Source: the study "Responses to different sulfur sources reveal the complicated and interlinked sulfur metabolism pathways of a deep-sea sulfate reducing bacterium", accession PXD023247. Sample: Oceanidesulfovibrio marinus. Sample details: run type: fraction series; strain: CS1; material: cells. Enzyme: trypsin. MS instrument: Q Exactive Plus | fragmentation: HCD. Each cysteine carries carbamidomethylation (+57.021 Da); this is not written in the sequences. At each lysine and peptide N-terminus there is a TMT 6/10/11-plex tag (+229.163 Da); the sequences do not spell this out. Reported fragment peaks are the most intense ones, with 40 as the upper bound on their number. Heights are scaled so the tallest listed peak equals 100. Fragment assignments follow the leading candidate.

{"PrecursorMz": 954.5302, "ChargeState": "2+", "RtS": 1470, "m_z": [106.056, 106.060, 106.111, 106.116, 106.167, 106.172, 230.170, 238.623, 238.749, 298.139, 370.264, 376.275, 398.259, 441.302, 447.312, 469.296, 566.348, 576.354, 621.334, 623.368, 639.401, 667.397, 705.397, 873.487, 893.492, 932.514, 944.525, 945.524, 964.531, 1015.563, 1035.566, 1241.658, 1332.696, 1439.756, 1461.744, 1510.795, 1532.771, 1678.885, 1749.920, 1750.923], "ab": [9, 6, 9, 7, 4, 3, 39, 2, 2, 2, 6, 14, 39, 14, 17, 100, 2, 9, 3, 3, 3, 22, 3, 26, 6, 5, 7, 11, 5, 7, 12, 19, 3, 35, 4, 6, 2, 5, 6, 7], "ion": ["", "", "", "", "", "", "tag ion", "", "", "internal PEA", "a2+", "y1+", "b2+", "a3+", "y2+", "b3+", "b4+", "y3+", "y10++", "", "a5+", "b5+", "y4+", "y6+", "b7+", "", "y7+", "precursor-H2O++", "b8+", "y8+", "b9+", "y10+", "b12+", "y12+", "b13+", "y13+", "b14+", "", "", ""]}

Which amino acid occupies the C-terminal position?
Lysine, written K.

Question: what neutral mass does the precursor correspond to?
1907.046 Da, from (m/z − 1.00728) × 2.

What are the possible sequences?
PAAPTPEAAPAEEAK
Certainty: 99%

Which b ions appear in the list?
b2, b3, b4, b5, b7, b8, b9, b12, b13 and b14.

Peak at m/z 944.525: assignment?
m/z 944.525, ion y7+, the last 7 residues (APAEEAK), charge 1+.